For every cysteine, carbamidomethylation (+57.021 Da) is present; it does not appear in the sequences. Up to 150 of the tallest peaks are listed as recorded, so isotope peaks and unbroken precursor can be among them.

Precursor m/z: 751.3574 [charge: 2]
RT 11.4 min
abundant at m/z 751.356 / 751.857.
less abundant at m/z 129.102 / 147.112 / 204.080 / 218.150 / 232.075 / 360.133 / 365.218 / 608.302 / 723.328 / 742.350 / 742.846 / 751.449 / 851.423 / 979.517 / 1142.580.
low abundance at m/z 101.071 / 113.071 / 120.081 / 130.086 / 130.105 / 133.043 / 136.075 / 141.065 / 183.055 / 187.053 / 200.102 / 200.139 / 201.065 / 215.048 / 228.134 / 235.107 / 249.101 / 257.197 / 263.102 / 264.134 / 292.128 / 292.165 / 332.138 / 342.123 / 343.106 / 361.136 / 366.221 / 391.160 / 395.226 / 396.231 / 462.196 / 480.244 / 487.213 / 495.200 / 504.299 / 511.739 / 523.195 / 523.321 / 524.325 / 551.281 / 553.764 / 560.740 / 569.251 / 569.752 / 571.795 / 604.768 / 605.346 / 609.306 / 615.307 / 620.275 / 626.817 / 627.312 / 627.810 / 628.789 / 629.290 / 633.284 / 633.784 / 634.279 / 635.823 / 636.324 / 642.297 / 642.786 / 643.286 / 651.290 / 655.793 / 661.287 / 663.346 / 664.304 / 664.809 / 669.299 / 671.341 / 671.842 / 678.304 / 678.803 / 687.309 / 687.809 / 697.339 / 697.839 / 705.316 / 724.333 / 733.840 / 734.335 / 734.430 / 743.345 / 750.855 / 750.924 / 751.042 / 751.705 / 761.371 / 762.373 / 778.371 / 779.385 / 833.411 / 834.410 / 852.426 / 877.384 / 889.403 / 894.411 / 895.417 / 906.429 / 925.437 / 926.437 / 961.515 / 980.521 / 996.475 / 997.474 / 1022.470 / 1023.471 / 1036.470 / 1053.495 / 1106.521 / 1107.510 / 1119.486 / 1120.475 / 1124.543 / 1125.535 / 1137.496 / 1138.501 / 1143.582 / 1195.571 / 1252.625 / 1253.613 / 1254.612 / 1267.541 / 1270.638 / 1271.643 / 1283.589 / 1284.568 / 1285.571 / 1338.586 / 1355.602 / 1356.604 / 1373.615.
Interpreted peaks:
101.071  Q immonium
120.081  F immonium
129.102  y1-18
130.086  y1-17
130.105  y1-18 13C
133.043  a1
136.075  Y immonium
147.112  y1
200.102  internal AQ
200.139  y2-18
204.080  a2
218.150  y2
232.075  b2
235.107  internal DF-28
257.197  internal KK
263.102  internal DF
264.134  internal QY-28
292.128  internal QY
292.165  internal YK
332.138  a3
342.123  b3-18
343.106  b3-17
360.133  b3
361.136  b3 13C
365.218  y3
366.221  y3 13C
391.160  internal GADF
480.244  y4
495.200  a4
511.739  b9^2
523.195  b4
551.281  y5
560.740  b10-17^2
569.251  b10^2
569.752  b10^2 13C
571.795  y10^2
608.302  y6
609.306  y6 13C
626.817  y11-18^2
627.312  y11-17^2
627.810  y11-17^2 13C
633.284  b5-18
635.823  y11^2
636.324  y11^2 13C
642.786  b11^2
643.286  b11^2 13C
651.290  b5
669.299  b12-18^2
671.341  y12^2
671.842  y12^2 13C
678.304  b12^2
678.803  b12^2 13C
705.316  y7-18
723.328  y7
724.333  y7 13C
742.350  parent-18^2
742.846  parent-17^2
743.345  parent-17^2 13C
751.356  parent^2
751.857  parent^2 13C
761.371  b6-18
779.385  b6
833.411  y8-18
834.410  y8-18 13C
851.423  y8
852.426  y8 13C
877.384  b7-17
894.411  b7
895.417  b7 13C
961.515  y9-18
979.517  y9
980.521  y9 13C
1022.470  b9
1023.471  b9 13C
1119.486  b10-18
1120.475  b10-17
1137.496  b10
1138.501  b10 13C
1142.580  y10
1143.582  y10 13C
1252.625  y11-18
1253.613  y11-17
1254.612  y11-17 13C
1267.541  b11-17
1270.638  y11
1271.643  y11 13C
1284.568  b11
1285.571  b11 13C
1338.586  b12-17
1355.602  b12
1356.604  b12 13C
Best hit: CAQYKKDGADFAK
Estimated probability: 0.99
Modified residues: only the fixed ones; Chemical formula: C65H100N18O21S; Share of listed intensity explained: 82%; Bond coverage: 12 of 12; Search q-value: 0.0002; Order not shown by the fragments: none

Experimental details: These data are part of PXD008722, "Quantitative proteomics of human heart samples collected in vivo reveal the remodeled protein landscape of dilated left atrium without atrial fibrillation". Material from Homo sapiens was analysed. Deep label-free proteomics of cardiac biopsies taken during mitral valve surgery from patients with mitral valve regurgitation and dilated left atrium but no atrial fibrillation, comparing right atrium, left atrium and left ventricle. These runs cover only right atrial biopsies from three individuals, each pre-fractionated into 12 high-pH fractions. Sample conditions: material: right atrium biopsy; clinical group: mitral valve regurgitation; fraction: 12. Enzyme used for proteolysis: trypsin. Instrument = Q Exactive; fragmentation = HCD.